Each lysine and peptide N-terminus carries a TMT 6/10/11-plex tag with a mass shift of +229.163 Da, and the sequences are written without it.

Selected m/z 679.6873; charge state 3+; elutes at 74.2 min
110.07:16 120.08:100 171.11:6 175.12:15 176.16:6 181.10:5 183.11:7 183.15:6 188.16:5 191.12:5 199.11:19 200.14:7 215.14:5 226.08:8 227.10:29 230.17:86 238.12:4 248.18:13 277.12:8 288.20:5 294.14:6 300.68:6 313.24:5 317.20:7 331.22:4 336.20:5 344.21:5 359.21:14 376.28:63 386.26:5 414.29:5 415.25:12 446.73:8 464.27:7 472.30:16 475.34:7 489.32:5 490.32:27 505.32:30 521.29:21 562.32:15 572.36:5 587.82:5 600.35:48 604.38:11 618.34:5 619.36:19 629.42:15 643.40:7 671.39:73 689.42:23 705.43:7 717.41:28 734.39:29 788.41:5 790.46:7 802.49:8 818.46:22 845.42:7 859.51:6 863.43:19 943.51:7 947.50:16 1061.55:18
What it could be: {"ELQAFENLEDENK": "very strong"}
PTMs: only the fixed ones
Intensity explained: 58%
Source protein: Calsequestrin (CASQ1, A0A9L0SWM0)
Residues: 169-181
Species: Equus caballus
Residues whose order the peaks leave open: none
Peak identities: immonium F = 120.08 | cleaved tag = 230.17 | b4 = 671.39 | y1 = 376.28 | b3 = 600.35 | y4 = 734.39 | y2 = 490.32 | b5 = 818.46 | y5 = 863.43 | y3 = 619.36 | b7 = 1061.55 | b2 = 472.30 | b6 = 947.50 | b1 = 359.21 | internal-FE = 277.12 | a5 = 790.46 | a4 = 643.40 | y5-H2O = 845.42 | a3 = 572.36 | a1 = 331.22

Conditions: This one is from Equus caballus. Recorded for this sample: strain: Warmblood; material: gluteus medius muscle; mixed groups: myofibrillar myopathy and control horses in one TMT10 set; extract: RIPA buffer protein extract, tryptic peptides. Cleavage enzyme: trypsin. Run on Q Exactive HF.